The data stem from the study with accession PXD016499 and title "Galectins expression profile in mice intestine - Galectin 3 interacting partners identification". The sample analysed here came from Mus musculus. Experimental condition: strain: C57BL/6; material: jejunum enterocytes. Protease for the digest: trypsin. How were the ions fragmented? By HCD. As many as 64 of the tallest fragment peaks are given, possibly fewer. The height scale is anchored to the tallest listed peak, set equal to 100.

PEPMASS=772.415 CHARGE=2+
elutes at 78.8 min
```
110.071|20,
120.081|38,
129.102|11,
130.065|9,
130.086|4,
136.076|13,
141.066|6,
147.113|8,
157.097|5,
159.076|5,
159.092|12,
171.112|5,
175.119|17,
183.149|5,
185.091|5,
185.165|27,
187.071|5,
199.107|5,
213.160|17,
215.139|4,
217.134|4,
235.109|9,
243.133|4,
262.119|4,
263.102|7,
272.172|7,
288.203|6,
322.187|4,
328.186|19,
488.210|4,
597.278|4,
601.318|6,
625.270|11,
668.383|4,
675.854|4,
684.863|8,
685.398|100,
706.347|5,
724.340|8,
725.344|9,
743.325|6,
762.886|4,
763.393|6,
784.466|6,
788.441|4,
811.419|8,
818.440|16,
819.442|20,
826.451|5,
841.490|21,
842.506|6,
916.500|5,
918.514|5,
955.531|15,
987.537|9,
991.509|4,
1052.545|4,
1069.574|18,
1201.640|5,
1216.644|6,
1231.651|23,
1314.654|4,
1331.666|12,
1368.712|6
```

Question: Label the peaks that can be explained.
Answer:
175.119,y1
288.203,y2
685.398,y6
784.466,y7
841.490,y8
955.531,y9
1069.574,y10
1216.644,y11
1331.666,y12
213.160,b2
328.186,b3
1052.545,y10-NH3
1314.654,y12-NH3
185.165,a2
129.102,int(GV-CO)
157.097,int(GV)
235.109,int(DF-CO)
262.119,int(FN)
263.102,int(DF)
120.081,imm. F

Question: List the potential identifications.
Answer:
* VLDFNNGVPNSVLR (0.99)

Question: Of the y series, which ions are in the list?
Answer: y1, y2, y6, y7, y8, y9, y10, y11 and y12.